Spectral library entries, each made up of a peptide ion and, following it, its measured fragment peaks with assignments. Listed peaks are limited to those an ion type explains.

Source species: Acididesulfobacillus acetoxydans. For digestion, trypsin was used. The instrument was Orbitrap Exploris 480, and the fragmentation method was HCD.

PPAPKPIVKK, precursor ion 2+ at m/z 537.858
101.108	3	imm. K
129.103	97	y1-H2O
130.087	24	y1-NH3
141.103	17	int. PA-CO
147.114	46	y1
167.120	5	a2
169.098	22	int. PA
195.115	14	b2
211.145	6	int. PI
226.156	14	int. PK
228.173	6	int. VK
238.157	3	a3
257.199	4	y2-H2O
266.151	17	b3
275.210	27	y2
363.211	4	b4
374.281	8	y3
400.760	9	b8(2+)
405.287	27	y7(2+)
438.312	8	int. KPIV
440.808	8	y8(2+)
464.806	44	b9(2+)
489.332	100	y9(2+)
528.860	19	prec-H2O(2+)
535.364	9	int. PKPIV
584.415	23	y5
663.457	16	int. PKPIVK
701.441	24	b7
712.517	4	y6
772.517	13	a8
800.508	50	b8
809.565	54	y7
880.603	29	y8
928.606	26	b9
977.659	52	y9
Match confidence: 99%

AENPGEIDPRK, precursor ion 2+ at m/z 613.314
101.109	4	imm. K
102.056	6	imm. E
129.103	83	y1-H2O
129.114	4	imm. R
130.087	7	y1-NH3
147.113	17	y1
173.093	15	a2
201.088	36	b2
284.125	7	int. PGE
315.133	13	b3
398.170	4	int. ENPG
400.269	100	y3
447.254	5	y8-H2O(2+)
456.253	60	y8(2+)
512.238	28	int. PGEID
513.276	27	y9(2+)
515.298	5	y4
628.381	10	y5
757.426	11	y6
814.437	18	y7
911.497	64	y8
1008.523	5	y9-NH3
1025.548	15	y9
Match confidence: 99%

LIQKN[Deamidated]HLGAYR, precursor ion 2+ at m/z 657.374
101.071	28	imm. Q
112.087	1	imm. R-NH3
143.119	3	int. LG-CO
171.114	1	int. LG
175.120	13	y1
199.181	61	a2
227.176	22	b2
242.151	8	int. IQ
257.163	7	int. QK
337.226	2	b3-H2O
338.185	5	y2
355.236	12	b3
358.699	4	y6(2+)
372.193	5	int. QKN[Deamidated]
409.222	5	y3
416.210	2	y7(2+)
466.243	38	y4
471.748	2	y8-NH3(2+)
480.258	20	y8(2+)
483.329	2	b4
535.777	100	y9-NH3(2+)
544.288	54	y9(2+)
562.301	2	y5-NH3
579.327	30	y5
581.336	1	b5-NH3
592.322	2	y10-NH3(2+)
598.358	12	b5
600.831	42	y10(2+)
648.370	14	prec-H2O(2+)
648.863	23	prec-NH3(2+)
699.366	3	y6-NH3
707.422	5	a6
716.387	70	y6
735.421	7	b6
814.391	4	y7-NH3
820.511	4	a7
831.415	82	y7
848.498	8	b7
905.521	3	b8
942.488	3	y8-NH3
959.511	69	y8
976.569	4	b9
1070.547	15	y9-NH3
1087.569	65	y9
1139.626	4	b10
1200.652	3	y10
Match confidence: 99%

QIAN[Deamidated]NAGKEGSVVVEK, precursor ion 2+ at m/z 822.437
129.067	1	int. AG
129.102	7	y1-H2O
130.087	4	y1-NH3
147.114	11	y1
214.156	29	a2
224.141	4	b2-H2O
225.125	3	b2-NH3
229.121	2	int. VE
230.079	2	int. N[Deamidated]N
242.151	13	b2
258.146	8	y2-H2O
276.157	15	y2
295.178	5	b3-H2O
296.161	3	b3-NH3
301.117	5	int. AN[Deamidated]N
313.191	8	b3
375.226	17	y3
410.206	10	b4-H2O
428.217	3	b4
474.295	8	y4
524.248	2	b5-H2O
525.234	3	b5-NH3
542.262	2	b5
576.786	2	b12-H2O(2+)
577.290	2	b12-NH3(2+)
595.287	2	b6-H2O
596.271	6	b6-NH3
600.330	3	y12-NH3(2+)
608.832	21	y12(2+)
626.324	2	b13-H2O(2+)
626.822	4	b13-NH3(2+)
635.325	2	b13(2+)
657.353	4	y13-H2O(2+)
666.348	21	y13(2+)
675.863	2	b14-H2O(2+)
692.859	2	y14-H2O(2+)
693.357	3	y14-NH3(2+)
701.865	29	y14(2+)
717.419	8	y7
740.381	3	b15-H2O(2+)
758.408	5	y15(2+)
813.433	45	prec-H2O(2+)
813.928	100	prec-NH3(2+)
828.456	3	y8-H2O
846.463	11	y8
910.436	2	b9-NH3
974.567	3	y9
1031.576	14	y10
1054.481	2	b11-NH3
1102.627	11	y11
1152.574	2	b12-H2O
1153.569	4	b12-NH3
1216.669	11	y12
1252.633	5	b13-NH3
1269.643	4	b13
1314.679	2	y13-NH3
1331.692	14	y13
1350.730	2	b14-H2O
1351.712	3	b14-NH3
1368.727	2	b14
1384.719	2	y14-H2O
1385.715	3	y14-NH3
1402.724	25	y14
1480.739	2	b15-NH3
Match confidence: 99%

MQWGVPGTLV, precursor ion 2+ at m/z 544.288
104.054	41	imm. M
118.087	24	y1
155.082	14	int. PG
159.092	14	imm. W
231.172	37	y2
238.120	34	int. PGT-H2O
243.081	15	b2-NH3
244.110	24	int. WG
256.131	64	int. PGT
260.107	73	b2
343.179	19	int. WGV
369.215	29	int. PGTL
468.283	30	y5-H2O
486.293	100	y5
503.210	56	b4
574.285	25	a5
584.267	9	b5-H2O
585.252	16	b5-NH3
602.275	77	b5
857.404	21	b8
Match confidence: 99%